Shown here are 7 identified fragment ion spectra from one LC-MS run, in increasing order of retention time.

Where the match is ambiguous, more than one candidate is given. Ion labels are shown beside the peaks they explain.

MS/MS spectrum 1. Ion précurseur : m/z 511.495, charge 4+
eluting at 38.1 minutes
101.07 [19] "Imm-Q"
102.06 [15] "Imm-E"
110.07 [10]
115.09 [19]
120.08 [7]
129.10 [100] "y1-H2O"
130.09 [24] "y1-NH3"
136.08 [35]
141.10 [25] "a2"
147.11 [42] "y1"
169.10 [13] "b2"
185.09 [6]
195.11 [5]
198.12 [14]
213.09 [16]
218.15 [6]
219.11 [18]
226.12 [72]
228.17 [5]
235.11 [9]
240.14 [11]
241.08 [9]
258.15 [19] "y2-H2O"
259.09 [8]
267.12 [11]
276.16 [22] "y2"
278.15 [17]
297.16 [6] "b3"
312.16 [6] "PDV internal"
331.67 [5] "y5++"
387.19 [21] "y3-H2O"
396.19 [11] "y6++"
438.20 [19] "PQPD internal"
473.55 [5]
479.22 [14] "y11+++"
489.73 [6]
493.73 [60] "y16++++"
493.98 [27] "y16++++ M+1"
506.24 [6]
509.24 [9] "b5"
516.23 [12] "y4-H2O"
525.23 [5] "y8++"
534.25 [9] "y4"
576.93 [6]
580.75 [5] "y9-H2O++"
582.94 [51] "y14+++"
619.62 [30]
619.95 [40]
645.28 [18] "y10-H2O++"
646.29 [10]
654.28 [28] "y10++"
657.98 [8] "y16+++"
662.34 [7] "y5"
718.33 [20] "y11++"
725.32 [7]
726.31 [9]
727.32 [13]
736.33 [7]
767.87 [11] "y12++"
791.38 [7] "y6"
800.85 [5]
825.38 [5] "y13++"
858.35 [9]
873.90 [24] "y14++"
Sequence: APQPDVKEEEEEKEEEK
Confidence: 0.99
Not ruled out: none found

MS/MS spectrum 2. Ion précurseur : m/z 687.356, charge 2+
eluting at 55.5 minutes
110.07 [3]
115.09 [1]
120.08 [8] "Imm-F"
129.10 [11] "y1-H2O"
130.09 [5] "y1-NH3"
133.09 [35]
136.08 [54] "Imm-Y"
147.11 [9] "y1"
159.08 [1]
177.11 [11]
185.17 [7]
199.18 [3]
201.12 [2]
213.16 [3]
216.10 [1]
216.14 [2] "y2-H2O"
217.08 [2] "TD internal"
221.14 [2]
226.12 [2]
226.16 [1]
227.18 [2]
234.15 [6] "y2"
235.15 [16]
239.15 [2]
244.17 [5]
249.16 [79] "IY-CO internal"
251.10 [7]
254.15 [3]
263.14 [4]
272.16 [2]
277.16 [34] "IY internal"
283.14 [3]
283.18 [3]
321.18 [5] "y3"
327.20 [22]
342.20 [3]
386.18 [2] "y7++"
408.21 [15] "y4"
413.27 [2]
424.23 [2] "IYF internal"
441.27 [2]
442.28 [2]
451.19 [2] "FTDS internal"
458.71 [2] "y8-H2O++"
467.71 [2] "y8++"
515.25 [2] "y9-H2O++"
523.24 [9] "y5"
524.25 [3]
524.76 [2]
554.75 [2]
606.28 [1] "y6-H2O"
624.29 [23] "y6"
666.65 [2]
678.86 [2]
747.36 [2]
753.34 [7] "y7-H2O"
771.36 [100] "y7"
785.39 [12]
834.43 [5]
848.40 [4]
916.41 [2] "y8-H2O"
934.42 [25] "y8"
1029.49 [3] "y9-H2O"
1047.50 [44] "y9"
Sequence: (ac)-RKIYFTDSSSK
Confidence: 0.90
Not ruled out: none found

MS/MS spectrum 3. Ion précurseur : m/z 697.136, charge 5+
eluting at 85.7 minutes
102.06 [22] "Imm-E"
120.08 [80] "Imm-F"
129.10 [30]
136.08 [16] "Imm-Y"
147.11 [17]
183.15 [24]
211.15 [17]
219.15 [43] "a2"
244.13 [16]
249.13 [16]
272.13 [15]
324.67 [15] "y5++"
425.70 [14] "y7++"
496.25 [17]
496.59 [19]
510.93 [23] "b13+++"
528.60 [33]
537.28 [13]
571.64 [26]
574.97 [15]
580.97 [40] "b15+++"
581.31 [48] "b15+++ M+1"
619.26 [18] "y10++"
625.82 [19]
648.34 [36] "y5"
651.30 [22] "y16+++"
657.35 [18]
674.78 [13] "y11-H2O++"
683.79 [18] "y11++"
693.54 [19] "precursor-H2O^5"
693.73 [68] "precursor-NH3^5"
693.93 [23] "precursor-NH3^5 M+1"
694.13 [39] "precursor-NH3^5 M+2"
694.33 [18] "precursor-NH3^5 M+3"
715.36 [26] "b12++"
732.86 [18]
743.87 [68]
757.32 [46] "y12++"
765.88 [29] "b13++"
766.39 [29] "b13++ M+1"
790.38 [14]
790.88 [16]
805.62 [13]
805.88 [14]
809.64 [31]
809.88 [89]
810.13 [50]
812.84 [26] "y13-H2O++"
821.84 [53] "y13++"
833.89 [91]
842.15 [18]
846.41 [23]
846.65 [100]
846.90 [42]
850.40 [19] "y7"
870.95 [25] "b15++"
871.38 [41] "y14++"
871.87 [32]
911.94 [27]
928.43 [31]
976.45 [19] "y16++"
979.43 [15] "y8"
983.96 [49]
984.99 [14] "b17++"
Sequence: VFYREGAQANRHTPLVEFEEEESDKRESE
Confidence: 0.90
Not ruled out: none found

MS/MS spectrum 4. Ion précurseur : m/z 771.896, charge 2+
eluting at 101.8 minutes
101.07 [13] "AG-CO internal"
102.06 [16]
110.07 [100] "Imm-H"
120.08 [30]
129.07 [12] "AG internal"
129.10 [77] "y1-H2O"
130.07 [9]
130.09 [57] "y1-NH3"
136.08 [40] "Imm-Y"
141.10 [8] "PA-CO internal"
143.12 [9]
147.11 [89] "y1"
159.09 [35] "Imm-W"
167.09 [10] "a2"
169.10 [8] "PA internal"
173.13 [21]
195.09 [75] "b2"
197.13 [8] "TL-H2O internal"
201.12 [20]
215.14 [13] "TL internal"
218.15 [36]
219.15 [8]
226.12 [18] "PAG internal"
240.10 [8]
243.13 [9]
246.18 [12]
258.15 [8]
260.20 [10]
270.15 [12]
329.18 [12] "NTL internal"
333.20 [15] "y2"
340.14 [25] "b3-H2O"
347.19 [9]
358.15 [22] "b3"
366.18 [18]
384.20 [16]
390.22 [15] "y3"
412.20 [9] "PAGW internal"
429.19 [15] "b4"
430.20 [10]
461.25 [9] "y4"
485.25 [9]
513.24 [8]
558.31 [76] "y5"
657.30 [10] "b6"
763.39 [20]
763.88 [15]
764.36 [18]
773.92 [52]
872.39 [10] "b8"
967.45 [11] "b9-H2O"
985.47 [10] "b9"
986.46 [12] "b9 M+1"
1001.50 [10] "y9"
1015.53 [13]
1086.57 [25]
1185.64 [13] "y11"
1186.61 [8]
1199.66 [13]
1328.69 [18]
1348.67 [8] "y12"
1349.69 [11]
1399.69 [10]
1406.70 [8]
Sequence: HGYALDNTLPAGWK
Confidence: 0.99
Not ruled out: none found

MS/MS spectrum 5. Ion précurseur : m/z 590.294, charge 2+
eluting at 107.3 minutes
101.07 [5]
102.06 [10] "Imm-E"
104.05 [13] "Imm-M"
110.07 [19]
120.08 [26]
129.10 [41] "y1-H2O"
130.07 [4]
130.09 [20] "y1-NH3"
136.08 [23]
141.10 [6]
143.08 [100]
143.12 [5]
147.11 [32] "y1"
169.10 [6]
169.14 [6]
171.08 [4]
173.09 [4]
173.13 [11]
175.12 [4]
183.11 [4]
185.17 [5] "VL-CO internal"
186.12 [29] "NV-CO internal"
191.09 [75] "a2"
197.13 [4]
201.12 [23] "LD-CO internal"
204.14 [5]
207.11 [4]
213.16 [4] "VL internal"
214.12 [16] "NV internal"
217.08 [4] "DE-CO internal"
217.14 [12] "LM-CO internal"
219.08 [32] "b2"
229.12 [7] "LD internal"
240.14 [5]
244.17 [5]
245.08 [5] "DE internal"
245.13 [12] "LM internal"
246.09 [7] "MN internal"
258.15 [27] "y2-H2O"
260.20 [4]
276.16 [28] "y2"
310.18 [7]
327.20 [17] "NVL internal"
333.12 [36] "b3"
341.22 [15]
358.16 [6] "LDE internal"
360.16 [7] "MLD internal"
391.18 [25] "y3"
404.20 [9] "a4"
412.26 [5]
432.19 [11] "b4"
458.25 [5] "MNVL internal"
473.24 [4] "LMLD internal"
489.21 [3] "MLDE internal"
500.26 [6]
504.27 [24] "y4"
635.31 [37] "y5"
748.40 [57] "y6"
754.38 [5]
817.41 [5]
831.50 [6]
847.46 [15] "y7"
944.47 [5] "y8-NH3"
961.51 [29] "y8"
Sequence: SMNVLMLDEK
Confidence: 0.99
Not ruled out: none found

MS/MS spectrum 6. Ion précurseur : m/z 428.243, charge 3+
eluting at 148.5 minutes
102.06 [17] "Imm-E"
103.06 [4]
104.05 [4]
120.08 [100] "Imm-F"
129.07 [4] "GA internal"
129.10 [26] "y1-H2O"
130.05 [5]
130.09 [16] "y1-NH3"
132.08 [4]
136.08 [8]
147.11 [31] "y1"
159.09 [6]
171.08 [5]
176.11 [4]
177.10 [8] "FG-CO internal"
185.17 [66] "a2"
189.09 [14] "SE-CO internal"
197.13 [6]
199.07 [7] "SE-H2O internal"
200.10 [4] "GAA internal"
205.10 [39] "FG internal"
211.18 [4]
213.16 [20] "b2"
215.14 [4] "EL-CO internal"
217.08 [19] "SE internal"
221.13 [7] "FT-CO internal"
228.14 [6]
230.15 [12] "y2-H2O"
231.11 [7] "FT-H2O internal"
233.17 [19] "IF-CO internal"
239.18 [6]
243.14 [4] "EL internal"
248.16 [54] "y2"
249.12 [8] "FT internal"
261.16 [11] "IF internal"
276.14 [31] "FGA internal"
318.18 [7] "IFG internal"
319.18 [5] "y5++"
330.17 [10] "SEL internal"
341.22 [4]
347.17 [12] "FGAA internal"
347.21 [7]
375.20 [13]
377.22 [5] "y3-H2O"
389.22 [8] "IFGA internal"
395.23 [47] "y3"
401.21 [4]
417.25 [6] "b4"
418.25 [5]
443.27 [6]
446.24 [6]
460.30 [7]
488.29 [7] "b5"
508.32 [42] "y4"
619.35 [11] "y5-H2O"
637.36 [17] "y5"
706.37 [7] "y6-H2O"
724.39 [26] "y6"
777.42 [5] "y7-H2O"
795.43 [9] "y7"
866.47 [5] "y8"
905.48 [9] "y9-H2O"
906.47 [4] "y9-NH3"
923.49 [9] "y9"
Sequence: VIFGAASELFTK
Confidence: 0.99
Not ruled out: none found

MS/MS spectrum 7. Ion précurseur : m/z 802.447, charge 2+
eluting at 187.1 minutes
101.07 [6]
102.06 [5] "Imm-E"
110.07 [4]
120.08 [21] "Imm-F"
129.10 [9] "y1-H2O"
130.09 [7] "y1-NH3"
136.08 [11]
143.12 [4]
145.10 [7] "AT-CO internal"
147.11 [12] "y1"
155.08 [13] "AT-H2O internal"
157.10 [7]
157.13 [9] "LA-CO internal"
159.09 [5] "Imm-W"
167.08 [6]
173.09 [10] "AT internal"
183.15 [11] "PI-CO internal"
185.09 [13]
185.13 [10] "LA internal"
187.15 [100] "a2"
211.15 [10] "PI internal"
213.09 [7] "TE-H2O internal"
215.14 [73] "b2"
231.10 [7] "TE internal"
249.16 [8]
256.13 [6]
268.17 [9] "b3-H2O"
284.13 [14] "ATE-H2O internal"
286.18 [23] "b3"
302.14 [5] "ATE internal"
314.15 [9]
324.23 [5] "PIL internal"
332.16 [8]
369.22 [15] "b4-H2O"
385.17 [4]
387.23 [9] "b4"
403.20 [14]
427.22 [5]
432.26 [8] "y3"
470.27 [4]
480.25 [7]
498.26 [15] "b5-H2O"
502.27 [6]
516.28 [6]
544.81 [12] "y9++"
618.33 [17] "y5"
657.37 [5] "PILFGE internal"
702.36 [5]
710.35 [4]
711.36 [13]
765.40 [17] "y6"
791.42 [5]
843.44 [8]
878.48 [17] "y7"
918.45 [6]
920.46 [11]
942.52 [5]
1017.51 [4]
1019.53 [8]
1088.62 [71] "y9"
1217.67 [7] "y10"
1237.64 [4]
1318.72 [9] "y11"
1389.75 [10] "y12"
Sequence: TLATEPILFGEWVK
Confidence: 0.99
Not ruled out: none found

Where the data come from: Origin (species): Homo sapiens. Fragmentation | HCD.